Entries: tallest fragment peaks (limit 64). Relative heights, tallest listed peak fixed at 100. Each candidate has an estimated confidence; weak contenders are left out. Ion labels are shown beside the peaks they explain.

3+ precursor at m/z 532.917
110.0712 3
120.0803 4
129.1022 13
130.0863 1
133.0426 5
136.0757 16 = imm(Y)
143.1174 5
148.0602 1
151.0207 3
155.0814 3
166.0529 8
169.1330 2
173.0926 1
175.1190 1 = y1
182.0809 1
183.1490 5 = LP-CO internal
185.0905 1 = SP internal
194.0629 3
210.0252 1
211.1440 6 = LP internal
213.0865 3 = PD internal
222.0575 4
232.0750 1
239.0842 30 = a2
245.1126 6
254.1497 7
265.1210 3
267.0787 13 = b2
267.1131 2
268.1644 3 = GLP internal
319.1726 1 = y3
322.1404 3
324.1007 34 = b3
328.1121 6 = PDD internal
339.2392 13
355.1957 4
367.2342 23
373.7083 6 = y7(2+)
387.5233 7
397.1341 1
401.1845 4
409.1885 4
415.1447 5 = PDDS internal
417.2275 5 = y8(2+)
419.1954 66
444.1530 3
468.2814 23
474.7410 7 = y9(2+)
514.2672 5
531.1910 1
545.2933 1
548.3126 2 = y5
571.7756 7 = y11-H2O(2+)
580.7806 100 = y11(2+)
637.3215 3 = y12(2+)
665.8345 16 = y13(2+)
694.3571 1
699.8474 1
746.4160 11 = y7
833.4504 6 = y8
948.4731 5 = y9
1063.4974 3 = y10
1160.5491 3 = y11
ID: CYGLPDDSPTKTSGR (prob. 99%)
Modified residues: none; Elemental formula: C66H105N19O25S; Calculated mass: 1595.7250 Da; Bond coverage: 10 of 14; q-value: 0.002; Observed mass: 1595.729 Da; Stretches of unproven order: C1-Y2, P9-T10, K11-T12, S13-G14

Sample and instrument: Bottom-up proteomic characterization of crude venom from the Amazonian scorpion Tityus metuendus, part of a comparison of venoms from three Amazonian scorpion species with Tityus serrulatus as reference. This dataset holds a single run of T. metuendus venom digested with the multi-enzymatic limited digestion (MELD) protocol. Sample details: organism: Tityus metuendus; material: crude soluble venom; extract: multi-enzymatic limited digestion (trypsin, Glu-C, chymotrypsin); method: nanoLC-MS/MS, Q Exactive Plus, positive mode, DDA Top12. Fragmented using HCD.